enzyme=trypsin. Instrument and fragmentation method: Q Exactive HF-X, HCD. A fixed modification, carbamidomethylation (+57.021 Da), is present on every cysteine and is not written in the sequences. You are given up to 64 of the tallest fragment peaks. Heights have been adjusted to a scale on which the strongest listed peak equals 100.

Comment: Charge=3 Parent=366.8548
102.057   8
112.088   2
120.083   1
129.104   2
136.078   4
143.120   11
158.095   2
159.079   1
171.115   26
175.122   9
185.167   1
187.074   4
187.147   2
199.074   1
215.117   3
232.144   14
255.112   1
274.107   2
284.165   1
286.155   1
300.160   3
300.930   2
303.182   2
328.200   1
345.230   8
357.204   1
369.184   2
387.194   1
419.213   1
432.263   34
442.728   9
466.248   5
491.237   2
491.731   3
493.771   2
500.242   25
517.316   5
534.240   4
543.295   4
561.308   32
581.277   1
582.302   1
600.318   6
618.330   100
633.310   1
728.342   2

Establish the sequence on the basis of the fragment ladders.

The precursor appears at m/z 366.8548 with charge 3+; its neutral mass is 1097.543 Da.

y series, C-terminal end first, starting from the mass of water plus a proton (19.018):
y1 175.122: +156.104 = R
y2 303.182: +128.060 = Q
y3 466.248: +163.066 = Y
y4 581.277: +115.029 = D
y5 728.342: +147.065 = F
Subtract the last y ion from the whole peptide (MH+): 370.21 = an open gap

These steps get as far as <gap 370.21>FDYQR, leaving the gaps open.

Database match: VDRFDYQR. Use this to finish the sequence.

- VDR: calculated 370.196, observed 370.21
Peptide mass: 1097.525 Da (calculated).

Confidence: near certain, 99%
Interpreted peaks:
112.088	Imm-R-NH3
120.083	Imm-F
136.078	Imm-Y
158.095	y1-NH3
175.122	y1
286.155	y2-NH3
303.182	y2
442.728	y6²⁺
466.248	y3
491.237	y7-H2O²⁺
491.731	y7-NH3²⁺
500.242	y7²⁺
581.277	y4
633.310	b5
728.342	y5
Apparently also in the isolation window: LGESIGR (2+), giving b2 171.115, y2 232.144, b3 300.160, y3 345.230, b4 387.194, y4 432.263, y5 561.308, y6 618.330